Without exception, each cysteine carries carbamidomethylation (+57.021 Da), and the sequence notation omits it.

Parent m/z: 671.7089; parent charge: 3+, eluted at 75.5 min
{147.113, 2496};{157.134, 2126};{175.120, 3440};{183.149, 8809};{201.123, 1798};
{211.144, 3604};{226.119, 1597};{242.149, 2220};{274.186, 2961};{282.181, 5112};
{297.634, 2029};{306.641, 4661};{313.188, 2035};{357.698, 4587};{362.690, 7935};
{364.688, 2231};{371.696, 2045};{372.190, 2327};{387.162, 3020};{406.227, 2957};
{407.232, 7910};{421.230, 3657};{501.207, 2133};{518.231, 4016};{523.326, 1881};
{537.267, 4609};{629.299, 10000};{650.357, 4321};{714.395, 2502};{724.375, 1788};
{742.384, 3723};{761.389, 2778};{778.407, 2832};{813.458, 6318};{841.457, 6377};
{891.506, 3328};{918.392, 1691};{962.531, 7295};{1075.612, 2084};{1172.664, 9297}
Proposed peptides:
1) RN[+0.9840]DNKIVPIAIQLFQDK (0.90)
2) RNDN[+0.9840]KIVPIAIQLFQDK (0.10)
Too few site-determining ions to place the modification firmly.
Mods: deamidation on N2
Molecular formula: C90H149N25O27
Share of listed intensity explained: 75%
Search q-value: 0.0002
Measured neutral mass: 2012.105 Da
Order not shown by the fragments: R1-D3, F14-D16
Assignments (best match): 147.113 -> y1, 183.149 -> internal PI-CO, 211.144 -> internal PI, 242.149 -> internal IQ, 282.181 -> internal PIA, 306.641 -> b5-NH3²⁺, 313.188 -> internal AIQ, 362.690 -> b6-H2O²⁺, 371.696 -> b6²⁺, 372.190 -> y3-H2O, 387.162 -> b3, 421.230 -> b7²⁺, 501.207 -> b4, 523.326 -> internal PIAIQ, 537.267 -> y4, 629.299 -> b5, 650.357 -> y5, 724.375 -> b6-H2O, 742.384 -> b6, 761.389 -> y6-NH3, 778.407 -> y6, 813.458 -> a7, 841.457 -> b7, 891.506 -> y7, 962.531 -> y8, 1075.612 -> y9, 1172.664 -> y10

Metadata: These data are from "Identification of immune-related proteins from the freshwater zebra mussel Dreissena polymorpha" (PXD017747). Derived from Dreissena polymorpha. Digestion enzyme: trypsin. Spectra were acquired on Q Exactive HF.